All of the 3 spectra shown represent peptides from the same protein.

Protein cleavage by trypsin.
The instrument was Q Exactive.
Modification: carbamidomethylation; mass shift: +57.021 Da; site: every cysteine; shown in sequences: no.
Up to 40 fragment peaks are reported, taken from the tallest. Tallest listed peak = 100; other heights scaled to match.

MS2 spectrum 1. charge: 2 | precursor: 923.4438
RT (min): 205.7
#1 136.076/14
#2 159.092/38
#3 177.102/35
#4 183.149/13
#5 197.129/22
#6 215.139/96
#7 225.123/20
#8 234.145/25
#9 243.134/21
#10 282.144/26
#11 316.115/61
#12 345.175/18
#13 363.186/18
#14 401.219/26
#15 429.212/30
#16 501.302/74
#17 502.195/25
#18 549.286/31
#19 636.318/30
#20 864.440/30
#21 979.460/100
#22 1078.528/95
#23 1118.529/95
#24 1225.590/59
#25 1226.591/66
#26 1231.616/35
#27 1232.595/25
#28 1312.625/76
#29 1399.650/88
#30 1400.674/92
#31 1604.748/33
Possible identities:
1. EIGFSSFVDDLSSVESK: 0.99
Marked peaks:
| m/z | ion |
|---|---|
| 215.139 | a2 |
| 225.123 | b2-18 |
| 234.145 | y2 |
| 243.134 | b2 |
| 282.144 | b3-18 |
| 345.175 | y3-18 |
| 363.186 | y3 |
| 429.212 | b4-18 |
| 549.286 | y5 |
| 636.318 | y6 |
| 864.440 | y8 |
| 979.460 | y9 |
| 1078.528 | y10 |
| 1225.590 | y11 |
| 1226.591 | y11 isotope |
| 1312.625 | y12 |
| 1399.650 | y13 |

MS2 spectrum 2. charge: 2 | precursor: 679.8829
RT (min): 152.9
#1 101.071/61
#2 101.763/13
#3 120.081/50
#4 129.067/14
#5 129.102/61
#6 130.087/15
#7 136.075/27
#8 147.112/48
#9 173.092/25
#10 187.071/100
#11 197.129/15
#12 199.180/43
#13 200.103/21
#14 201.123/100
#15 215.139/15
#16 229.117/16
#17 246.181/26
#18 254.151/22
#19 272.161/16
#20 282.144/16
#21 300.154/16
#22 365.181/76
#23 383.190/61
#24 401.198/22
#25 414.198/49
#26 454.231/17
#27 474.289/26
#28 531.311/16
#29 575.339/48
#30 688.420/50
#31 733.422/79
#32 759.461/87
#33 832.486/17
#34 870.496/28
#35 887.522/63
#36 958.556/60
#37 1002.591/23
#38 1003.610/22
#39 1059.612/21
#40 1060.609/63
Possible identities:
1. EGLTAQAITDIVK: 0.99
Marked peaks:
| m/z | ion |
|---|---|
| 101.071 | imm Q |
| 129.102 | y1-18 |
| 130.087 | y1-17 |
| 147.112 | y1 |
| 173.092 | internal TA |
| 187.071 | b2 |
| 197.129 | internal LT-18 |
| 200.103 | internal AQ |
| 201.123 | internal DI-28 |
| 215.139 | internal LT |
| 229.117 | internal DI |
| 246.181 | y2 |
| 272.161 | a3 |
| 282.144 | b3-18 |
| 300.154 | b3 |
| 383.190 | b4-18 |
| 401.198 | b4 |
| 454.231 | b5-18 |
| 474.289 | y4 |
| 575.339 | y5 |
| 688.420 | y6 |
| 759.461 | y7 |
| 870.496 | y8-17 |
| 887.522 | y8 |
| 958.556 | y9 |
| 1059.612 | y10 |

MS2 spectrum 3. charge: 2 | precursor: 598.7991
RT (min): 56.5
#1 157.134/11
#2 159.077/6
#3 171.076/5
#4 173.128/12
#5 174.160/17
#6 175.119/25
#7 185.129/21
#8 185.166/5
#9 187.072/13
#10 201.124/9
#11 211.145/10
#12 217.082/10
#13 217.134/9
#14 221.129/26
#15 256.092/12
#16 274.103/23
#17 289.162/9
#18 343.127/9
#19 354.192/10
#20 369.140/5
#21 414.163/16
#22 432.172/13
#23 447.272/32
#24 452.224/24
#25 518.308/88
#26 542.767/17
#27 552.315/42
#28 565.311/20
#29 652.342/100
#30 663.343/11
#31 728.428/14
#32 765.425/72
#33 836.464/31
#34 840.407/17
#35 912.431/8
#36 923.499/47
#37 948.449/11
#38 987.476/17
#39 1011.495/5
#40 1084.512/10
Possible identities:
1. SGESALSIYNR: 0.99
Marked peaks:
| m/z | ion |
|---|---|
| 157.134 | internal AL-28 |
| 159.077 | internal SA |
| 173.128 | internal LS-28 |
| 175.119 | y1 |
| 185.129 | internal AL |
| 187.072 | internal GE |
| 201.124 | internal LS |
| 217.082 | internal ES |
| 256.092 | b3-18 |
| 274.103 | b3 |
| 289.162 | y2 |
| 343.127 | b4-18 |
| 414.163 | b5-18 |
| 432.172 | b5 |
| 452.224 | y3 |
| 565.311 | y4 |
| 652.342 | y5 |
| 765.425 | y6 |
| 836.464 | y7 |
| 923.499 | y8 |

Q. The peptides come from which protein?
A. methionine adenosyltransferase (AMS1, B8BY55, Thalassiosira pseudonana).

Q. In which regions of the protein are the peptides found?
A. EIGFSSFVDDLSSVESK (78-94), SGESALSIYNR (261-271), EGLTAQAITDIVK (374-386).

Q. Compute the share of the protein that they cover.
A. A total of 41 of 465 residues (9%).